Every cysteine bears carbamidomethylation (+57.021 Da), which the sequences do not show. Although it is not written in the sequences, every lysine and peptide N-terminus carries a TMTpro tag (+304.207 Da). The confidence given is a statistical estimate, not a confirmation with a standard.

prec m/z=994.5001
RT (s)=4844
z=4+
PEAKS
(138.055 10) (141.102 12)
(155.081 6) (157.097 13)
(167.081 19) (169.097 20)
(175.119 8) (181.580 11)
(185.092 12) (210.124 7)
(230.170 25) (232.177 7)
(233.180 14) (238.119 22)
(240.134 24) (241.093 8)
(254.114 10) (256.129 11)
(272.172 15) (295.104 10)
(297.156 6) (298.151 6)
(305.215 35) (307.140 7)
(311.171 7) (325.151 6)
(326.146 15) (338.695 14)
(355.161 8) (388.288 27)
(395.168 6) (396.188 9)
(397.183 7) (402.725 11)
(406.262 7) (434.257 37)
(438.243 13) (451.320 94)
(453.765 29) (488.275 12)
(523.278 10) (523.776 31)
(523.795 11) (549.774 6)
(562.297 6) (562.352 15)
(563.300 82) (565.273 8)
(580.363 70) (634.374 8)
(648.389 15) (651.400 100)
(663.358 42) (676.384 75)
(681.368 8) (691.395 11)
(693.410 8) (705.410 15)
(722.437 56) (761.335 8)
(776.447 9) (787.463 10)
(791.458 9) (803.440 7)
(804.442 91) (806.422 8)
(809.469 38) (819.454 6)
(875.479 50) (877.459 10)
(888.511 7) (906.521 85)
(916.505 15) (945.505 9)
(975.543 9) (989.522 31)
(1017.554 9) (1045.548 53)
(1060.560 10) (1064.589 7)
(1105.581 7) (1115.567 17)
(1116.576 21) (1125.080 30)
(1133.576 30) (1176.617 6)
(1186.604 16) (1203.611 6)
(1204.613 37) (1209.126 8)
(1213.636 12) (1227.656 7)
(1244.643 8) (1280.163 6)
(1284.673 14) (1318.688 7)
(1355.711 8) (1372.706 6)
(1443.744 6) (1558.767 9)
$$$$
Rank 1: EELQANGSAPAADKEEPAAAGSGAAS(+79.97)PSAAEK (95%)
Modified residues: phosphorylation on S26
Molecular formula: C146[13C]21H272N39[15N]6O63P
Monoisotopic mass: 3973.9728 Da
Error: -0.4 ppm
Share of listed intensity explained: 72%
Cleavages seen: 22 of 31
Protein match: Myristoylated alanine-rich C-kinase substrate (MARCKS, P29966)
Protein positions: 56-87
Taxon: Homo sapiens
Observed mass: 3973.971 Da
Order not shown by the fragments: G7-S8, P10-A11, K14-E15, P17-A18, G21-S26
Peak identities:
141.102 → int. AP-CO
157.097 → int. PS-CO
167.081 → int. PS-H2O
169.097 → int. AP
185.092 → int. PS
238.119 → int. SAP-H2O
240.134 → int. APA
256.129 → int. SAP
305.215 → cleaved tag
311.171 → int. APAA
355.161 → int. PAAD
406.262 → a1
434.257 → b1
451.320 → y1
453.765 → y6^2
488.275 → y7-H3PO4^2
523.795 → y8-H3PO4^2
562.352 → y2-H2O
563.300 → b2
580.363 → y2
634.374 → y3-NH3
648.389 → a3
651.400 → y3
676.384 → b3
691.395 → int. KEE
705.410 → y4-NH3
722.437 → y4
776.447 → a4
787.463 → int. PAADK
791.458 → y5-H2O
804.442 → b4
806.422 → int. DKEE
809.469 → y5
875.479 → b5
888.511 → y6-H2O
906.521 → y6
916.505 → int. PAADKE
975.543 → y7-H3PO4
989.522 → b6
1060.560 → b15^2
1105.581 → a8
1115.567 → b8-H2O
1116.576 → b16-NH3^2
1125.080 → b16^2
1133.576 → b8
1176.617 → a9
1186.604 → b9-H2O
1204.613 → b9
1209.126 → b18^2
1244.643 → b19^2
1280.163 → b20^2
1318.688 → y12-H3PO4
1372.706 → b11
1443.744 → b12
1558.767 → b13

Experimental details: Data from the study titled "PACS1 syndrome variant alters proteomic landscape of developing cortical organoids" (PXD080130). Species: Homo sapiens. The sample: material: cortical organoids. enzyme=trypsin. Fragmentation: HCD; instrument: Orbitrap Fusion Lumos.